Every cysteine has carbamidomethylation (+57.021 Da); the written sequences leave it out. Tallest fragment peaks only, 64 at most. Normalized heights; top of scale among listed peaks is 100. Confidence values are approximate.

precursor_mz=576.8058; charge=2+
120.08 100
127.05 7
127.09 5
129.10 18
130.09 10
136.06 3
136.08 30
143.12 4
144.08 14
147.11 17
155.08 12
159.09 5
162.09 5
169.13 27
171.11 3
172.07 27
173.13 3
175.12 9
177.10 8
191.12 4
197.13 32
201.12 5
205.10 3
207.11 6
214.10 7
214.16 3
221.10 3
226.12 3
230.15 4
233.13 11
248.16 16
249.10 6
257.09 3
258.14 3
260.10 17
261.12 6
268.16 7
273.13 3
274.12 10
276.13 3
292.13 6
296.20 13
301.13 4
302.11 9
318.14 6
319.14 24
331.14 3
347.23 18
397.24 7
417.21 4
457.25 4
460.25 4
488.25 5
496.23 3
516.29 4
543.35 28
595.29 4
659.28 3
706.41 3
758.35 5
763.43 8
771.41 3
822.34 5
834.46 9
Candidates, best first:
- NGFAGYPVVTK 99%
Theoretical neutral mass: 1151.5975 Da; Share of listed intensity explained: 73%; Order taken from the database: N1-G2, P7-V8
Assigned peaks: 120.08 Imm-F, 129.10 y1-18, 130.09 y1-17, 136.08 Imm-Y, 144.08 a2, 147.11 y1, 169.13 int. PV-28, 172.07 b2, 173.13 int. VT-28, 177.10 int. GF-28, 197.13 int. PV, 201.12 int. VT, 205.10 int. GF, 230.15 y2-18, 233.13 int. YP-28, 248.16 y2, 261.12 int. YP, 276.13 int. GFA, 292.13 int. AGY, 296.20 int. PVV, 301.13 b3-18, 302.11 b3-17, 318.14 int. GYP, 319.14 b3, 347.23 y3, 397.24 int. PVVT, 417.21 int. GYPV, 543.35 y5, 706.41 y6, 763.43 y7, 834.46 y8

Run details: Species listed for the study: Candida albicans and Proteus mirabilis HI4320. The sample: strain: HI4320; medium: KBM cell culture medium; treatment: none (unconditioned medium); time: 5 h. Proteins were subjected to digestion with trypsin. MS/MS acquired on Q Exactive HF.